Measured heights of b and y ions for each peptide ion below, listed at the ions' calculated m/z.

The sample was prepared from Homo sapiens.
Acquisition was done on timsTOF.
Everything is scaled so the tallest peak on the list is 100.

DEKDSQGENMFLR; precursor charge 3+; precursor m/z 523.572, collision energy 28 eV
288.203 34 = y2
352.148 100 = b6^2
405.202 71 = y6^2
435.271 76 = y3
488.199 36 = b4
541.258 52 = y9^2
566.312 66 = y4
575.231 28 = b5
662.819 31 = y11^2
680.355 70 = y5
703.289 53 = b6
760.311 53 = b7
809.397 16 = y6
866.419 27 = y7
889.353 55 = b8
1003.396 41 = b9
1134.437 37 = b10

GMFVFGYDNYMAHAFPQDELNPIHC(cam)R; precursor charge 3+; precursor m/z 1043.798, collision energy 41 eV
435.206 44 = b4
582.274 55 = b5
639.296 42 = b6
682.345 99 = y5
689.830 50 = y11^2
763.364 61 = y12^2
917.386 33 = b8
924.897 28 = b16^2
1031.429 33 = b9
1038.515 43 = y8
1153.542 100 = y9
1164.518 70 = y19^2
1274.560 37 = y21^2
1281.600 32 = y10
1348.094 93 = y22^2
1378.653 54 = y11
1398.123 52 = b24^2
1471.163 36 = y24^2

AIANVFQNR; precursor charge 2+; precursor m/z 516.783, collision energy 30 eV
256.166 16 = b3
370.208 45 = b4
417.220 25 = y3
564.289 40 = y4
663.357 37 = y5
744.404 27 = b7
777.400 33 = y6
848.437 100 = y7
961.521 14 = y8

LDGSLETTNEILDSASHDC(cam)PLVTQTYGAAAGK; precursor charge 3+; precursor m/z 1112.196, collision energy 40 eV
474.267 36 = y6
486.256 51 = b5
615.298 35 = b6
637.330 14 = y7
638.848 54 = y13^2
716.346 26 = b7
738.378 38 = y8
817.394 31 = b8
931.437 39 = b9
967.457 70 = y19^2
967.484 30 = y10
1024.971 62 = y20^2
1029.950 44 = b19^2
1060.479 28 = b10
1081.513 53 = y21^2
1135.018 33 = b21^2
1173.563 31 = b11
1184.552 62 = b22^2
1235.076 21 = b23^2
1259.598 69 = y24^2
1276.690 24 = y13
1299.105 33 = b24^2
1310.121 25 = y25^2
1360.645 100 = y26^2
1425.167 16 = y27^2
1431.161 31 = b26^2
1611.249 59 = y31^2

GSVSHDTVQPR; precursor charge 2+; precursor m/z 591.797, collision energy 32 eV
400.230 90 = y3
499.299 20 = y4
583.247 100 = b6
600.346 74 = y5
715.373 95 = y6
783.363 50 = b8
852.432 56 = y7
911.422 71 = b9
939.464 50 = y8

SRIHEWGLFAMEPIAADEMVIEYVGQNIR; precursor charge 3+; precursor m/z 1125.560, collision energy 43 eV
288.203 17 = y2
425.233 20 = y7^2
546.296 28 = y9^2
587.326 16 = y5
595.830 38 = y10^2
777.880 28 = b13^2
1091.584 21 = y9
1125.051 100 = y20^2
1126.579 24 = b9
1190.653 10 = y10
1198.585 12 = y21^2
1554.752 11 = b13

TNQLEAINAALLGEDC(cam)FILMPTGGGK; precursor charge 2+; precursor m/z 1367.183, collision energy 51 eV
516.278 100 = y6
657.320 44 = b6
760.402 61 = y8
955.484 84 = b9
1295.612 66 = y12

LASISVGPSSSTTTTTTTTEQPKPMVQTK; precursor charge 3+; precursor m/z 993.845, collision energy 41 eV
472.277 38 = b5
571.345 89 = b6
628.366 32 = b7
928.528 50 = y8
1041.025 72 = y19^2
1205.094 96 = y23^2
1254.629 35 = y24^2
1298.145 100 = y25^2

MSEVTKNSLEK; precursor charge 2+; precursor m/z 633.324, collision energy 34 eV
276.155 55 = y2
348.122 43 = b3
447.191 100 = b4
819.457 94 = y7
918.525 35 = y8
990.492 93 = b9
1047.568 54 = y9

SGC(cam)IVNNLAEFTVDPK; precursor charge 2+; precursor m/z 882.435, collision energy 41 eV
244.166 59 = y2
305.091 100 = b3
359.193 31 = y3
418.175 42 = b4
458.261 41 = y4
517.244 24 = b5
559.309 68 = y5
631.287 37 = b6
706.377 52 = y6
745.330 29 = b7
835.420 40 = y7
858.414 23 = b8
906.457 20 = y8
929.451 27 = b9
1019.541 32 = y9
1058.494 18 = b10
1133.584 33 = y10
1205.562 19 = b11
1247.627 55 = y11
1346.695 48 = y12
1459.779 33 = y13
1520.705 34 = b14

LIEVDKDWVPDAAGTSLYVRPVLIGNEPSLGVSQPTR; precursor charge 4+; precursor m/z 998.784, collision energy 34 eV
373.219 20 = y3
429.246 49 = y8^2
501.278 40 = y4
521.288 100 = y10^2
549.795 32 = b9^2
570.313 24 = b5
585.809 72 = y11^2
588.310 87 = y5
642.831 39 = y12^2
671.341 60 = y13^2
687.378 37 = y6
691.354 29 = b12^2
727.884 22 = y14^2
744.400 55 = y7
755.383 26 = b14^2
805.907 33 = b15^2
813.435 9 = b7
849.423 54 = b16^2
857.484 44 = y8
882.486 15 = y17^2
905.965 20 = b17^2
944.516 22 = y9
960.537 34 = y18^2
987.496 30 = b18^2
999.515 28 = b8
1010.071 32 = y19^2
1037.031 52 = b19^2
1041.569 20 = y10
1091.603 15 = y20^2
1098.583 54 = b9
1115.081 21 = b20^2
1148.145 22 = y21^2
1170.611 21 = y11
1191.661 28 = y22^2
1242.184 40 = y23^2
1269.684 19 = b23^2
1270.695 22 = y24^2
1284.654 33 = y12
1306.214 35 = y25^2
1326.226 31 = b24^2
1341.676 27 = y13
1341.732 14 = y26^2
1354.737 19 = b25^2
1381.700 14 = b12
1411.758 31 = b26^2
1452.737 11 = b13
1476.279 50 = b27^2
1568.322 21 = b29^2

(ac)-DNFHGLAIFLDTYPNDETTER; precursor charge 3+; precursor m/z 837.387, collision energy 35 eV
304.162 43 = y2
405.209 33 = y3
481.215 89 = y8^2
506.257 38 = y4
529.259 49 = b9^2
562.746 100 = y9^2
585.801 39 = b10^2
613.237 23 = b5
613.270 56 = y10^2
635.299 18 = y5
643.314 33 = b11^2
670.784 63 = y11^2
693.838 56 = b12^2
726.321 39 = b6
727.326 21 = y12^2
750.326 28 = y6
775.370 19 = b13^2
797.358 68 = b7
864.369 17 = y7
910.442 25 = b8
961.422 92 = y8
1002.952 40 = b17^2
1046.503 36 = y18^2
1057.510 23 = b9
1104.000 30 = b19^2
1124.485 29 = y9
1170.594 22 = b10
1225.533 37 = y10
1285.621 28 = b11
1340.560 25 = y11
1386.669 26 = b12
1549.732 14 = b13

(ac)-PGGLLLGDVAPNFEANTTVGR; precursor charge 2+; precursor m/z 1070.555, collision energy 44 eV
232.140 31 = y2
331.209 34 = y3
432.257 45 = y4
647.347 37 = y6
718.384 47 = y7
847.427 18 = y8
994.495 17 = y9
1108.538 42 = y10
1205.591 100 = y11
1276.628 46 = y12
1375.696 29 = y13
1490.723 17 = y14
1547.745 16 = y15

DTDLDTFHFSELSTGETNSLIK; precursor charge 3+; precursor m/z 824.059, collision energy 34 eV
460.313 29 = y4
481.761 78 = y9^2
525.277 100 = y10^2
560.220 32 = b5
590.251 83 = b10^2
654.773 69 = b11^2
661.268 30 = b6
675.404 39 = y6
689.857 74 = y13^2
711.315 42 = b12^2
754.831 74 = b13^2
763.391 78 = y14^2
804.446 40 = y7
861.468 50 = y8
905.455 29 = y16^2
945.395 43 = b8
955.978 71 = y17^2
962.515 52 = y9
1013.492 86 = y18^2
1049.547 29 = y10
1070.034 72 = y19^2
1127.547 60 = y20^2
1308.538 37 = b11
1421.622 19 = b12